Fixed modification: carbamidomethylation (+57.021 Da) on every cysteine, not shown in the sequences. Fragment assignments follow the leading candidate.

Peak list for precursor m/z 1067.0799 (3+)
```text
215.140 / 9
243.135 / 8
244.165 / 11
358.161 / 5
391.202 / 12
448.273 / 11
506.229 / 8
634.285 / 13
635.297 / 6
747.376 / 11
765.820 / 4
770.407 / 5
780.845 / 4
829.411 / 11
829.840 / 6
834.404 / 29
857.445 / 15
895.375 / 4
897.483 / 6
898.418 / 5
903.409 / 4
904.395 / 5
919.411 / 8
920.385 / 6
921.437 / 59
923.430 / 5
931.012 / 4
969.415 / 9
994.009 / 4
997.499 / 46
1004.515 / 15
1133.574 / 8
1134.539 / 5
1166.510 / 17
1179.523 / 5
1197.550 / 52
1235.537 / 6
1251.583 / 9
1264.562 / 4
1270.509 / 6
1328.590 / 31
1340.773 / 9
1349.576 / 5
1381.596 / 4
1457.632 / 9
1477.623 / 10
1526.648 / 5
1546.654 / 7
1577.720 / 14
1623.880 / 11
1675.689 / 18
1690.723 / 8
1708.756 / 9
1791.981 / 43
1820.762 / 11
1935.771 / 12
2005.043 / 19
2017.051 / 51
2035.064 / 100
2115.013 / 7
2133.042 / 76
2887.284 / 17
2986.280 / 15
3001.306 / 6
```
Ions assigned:
244.165  y2 +PK
391.202  y3 +M(+15.99)
506.229  y4 +D
634.285  y5 +Q
747.376  y6 +L
834.404  y7 +S
921.437  y8 +S
1197.550  y10 +EF
1328.590  y11 +M
1457.632  y12 +E
243.135  b2 +LE
358.161  b3 +D
829.411  b7
1166.510  b10 +S(+79.97)VA
770.407  y7-CH4SO
1526.648  y13-H3PO4
1935.771  y16-H3PO4
997.499  b9-H3PO4
1235.537  b11-H3PO4
1349.576  b12-H3PO4
1477.623  b13-H3PO4
215.140  a2
Assignment: LEDSEVRS(+79.97)VAS(+79.97)NQS(+79.97)EMEFSSLQDM(+15.99)PK
Confidence: very likely
Runners-up: LEDS(+79.97)EVRSVAS(+79.97)NQS(+79.97)EMEFSSLQDM(+15.99)PK (long shot)
Localization is not certain.
Modified residues: phosphorylation on S8, phosphorylation on S11, phosphorylation on S14 and oxidation on M24 | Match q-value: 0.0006 | From protein: Cell cycle and apoptosis regulator protein 2 (CCAR2, Q8N163) | Protein's organism: Homo sapiens | Measured neutral mass: 3198.218 Da | Order not fixed by the main ion series: L1-E2, S4-R7, S8-A10, S11-S14, E17-F18, P25-K26

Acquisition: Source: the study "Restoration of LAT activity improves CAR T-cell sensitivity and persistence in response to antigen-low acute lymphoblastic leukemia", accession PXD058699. Species: Homo sapiens. The digesting enzyme was trypsin. Acquisition was done on Q Exactive HF-X. Fragment peaks have been charge-reduced to 1+ wherever their charge could be determined.